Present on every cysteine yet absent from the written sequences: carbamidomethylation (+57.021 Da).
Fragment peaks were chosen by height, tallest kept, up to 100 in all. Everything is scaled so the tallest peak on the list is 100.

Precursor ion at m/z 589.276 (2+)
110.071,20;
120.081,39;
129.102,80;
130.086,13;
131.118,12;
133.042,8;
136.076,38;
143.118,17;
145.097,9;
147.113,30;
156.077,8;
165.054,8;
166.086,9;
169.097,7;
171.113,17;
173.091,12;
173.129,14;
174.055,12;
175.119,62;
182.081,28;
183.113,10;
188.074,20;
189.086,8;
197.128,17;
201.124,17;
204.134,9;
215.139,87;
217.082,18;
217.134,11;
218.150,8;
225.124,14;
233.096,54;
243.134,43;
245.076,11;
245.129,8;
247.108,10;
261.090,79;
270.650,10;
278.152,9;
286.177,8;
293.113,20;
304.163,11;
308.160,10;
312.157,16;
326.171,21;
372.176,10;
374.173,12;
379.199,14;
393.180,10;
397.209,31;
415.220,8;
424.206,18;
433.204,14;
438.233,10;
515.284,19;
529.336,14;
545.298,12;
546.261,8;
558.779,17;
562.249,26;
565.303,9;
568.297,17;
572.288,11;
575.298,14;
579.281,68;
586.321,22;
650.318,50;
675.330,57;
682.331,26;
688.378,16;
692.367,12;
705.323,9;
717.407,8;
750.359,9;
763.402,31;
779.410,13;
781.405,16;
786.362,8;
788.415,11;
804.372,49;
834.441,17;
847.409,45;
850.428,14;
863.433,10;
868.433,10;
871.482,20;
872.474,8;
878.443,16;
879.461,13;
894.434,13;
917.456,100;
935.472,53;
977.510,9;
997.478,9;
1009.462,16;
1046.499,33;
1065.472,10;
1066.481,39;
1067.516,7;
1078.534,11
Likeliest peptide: MELELEEER
Match confidence: 0.99
Mods: none | Chemical formula: C48H80N12O20S | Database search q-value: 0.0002
Identified fragments: 917.456: y7+, 261.090: b2+, 175.119: y1+, 675.330: y5+, 233.096: a2+, 804.372: y6+, 1046.499: y8+, 562.249: y4+, 433.204: y3+, 374.173: b3+, 304.163: y2+, 372.176: internal ELE, 786.362: y6-H2O+
Probable co-eluting peptide: EITALAPSTM(+15.99)K, 2+, precursor 589.31. Ions: 147.113: y1+, 243.134: b2+, 415.220: b4+, 579.281: y5+, 650.318: y6+, 763.402: y7+, 834.441: y8+

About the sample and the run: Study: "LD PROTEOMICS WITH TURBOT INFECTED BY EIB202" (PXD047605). Species of origin: Scophthalmus maximus. Proteins were proteolysed with trypsin. The instrument in this experiment was Q Exactive HF; ions were fragmented by HCD.